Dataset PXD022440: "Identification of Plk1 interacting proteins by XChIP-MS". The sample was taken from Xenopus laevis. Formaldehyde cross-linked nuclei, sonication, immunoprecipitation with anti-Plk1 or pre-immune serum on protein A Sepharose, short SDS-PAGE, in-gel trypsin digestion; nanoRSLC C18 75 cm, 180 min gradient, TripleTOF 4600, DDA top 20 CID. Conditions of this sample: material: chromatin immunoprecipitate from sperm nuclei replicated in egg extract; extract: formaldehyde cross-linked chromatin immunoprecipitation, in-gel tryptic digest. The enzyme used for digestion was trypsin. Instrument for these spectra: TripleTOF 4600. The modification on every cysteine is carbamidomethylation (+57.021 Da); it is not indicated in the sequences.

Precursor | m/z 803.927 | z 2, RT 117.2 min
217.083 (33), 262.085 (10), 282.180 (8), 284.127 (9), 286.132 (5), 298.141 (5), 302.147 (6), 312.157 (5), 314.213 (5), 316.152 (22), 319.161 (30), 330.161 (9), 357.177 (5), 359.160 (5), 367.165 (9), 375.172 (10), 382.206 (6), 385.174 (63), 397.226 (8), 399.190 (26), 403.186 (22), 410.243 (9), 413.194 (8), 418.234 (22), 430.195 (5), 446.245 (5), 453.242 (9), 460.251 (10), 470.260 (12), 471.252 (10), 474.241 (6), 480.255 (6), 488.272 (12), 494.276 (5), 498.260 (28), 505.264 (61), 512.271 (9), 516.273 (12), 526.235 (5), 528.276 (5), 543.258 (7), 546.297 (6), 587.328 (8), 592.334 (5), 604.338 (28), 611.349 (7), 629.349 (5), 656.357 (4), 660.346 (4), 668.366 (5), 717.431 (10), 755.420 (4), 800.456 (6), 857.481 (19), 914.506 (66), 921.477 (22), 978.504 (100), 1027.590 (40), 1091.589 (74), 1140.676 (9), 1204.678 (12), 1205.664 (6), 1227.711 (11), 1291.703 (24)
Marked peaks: 217.083 b2, 298.141 b3-18, 314.213 internal-SIL, 316.152 b3, 319.161 y3, 359.160 internal-SVGD, 375.172 internal-LGGM[Oxidation], 385.174 b4-18, 403.186 b4, 418.234 y4, 488.272 a5, 498.260 b5-18, 505.264 y5, 516.273 b5, 546.297 y11^2+, 604.338 y6, 611.349 b6-18, 629.349 b6, 668.366 b7-18, 717.431 y7, 800.456 y8-64, 857.481 y9-64, 914.506 y10-64, 921.477 y9, 978.504 y10, 1027.590 y11-64, 1091.589 y11, 1140.676 y12-64, 1204.678 y12, 1227.711 y13-64, 1291.703 y13
Peptide call: TDVSILGGM[Oxidation]IVSVGDK - 99%
PTMs: oxidation on M9 | Monoisotopic mass: 1605.8284 Da | Intensity explained: 76% | Bonds covered: 11 of 15 | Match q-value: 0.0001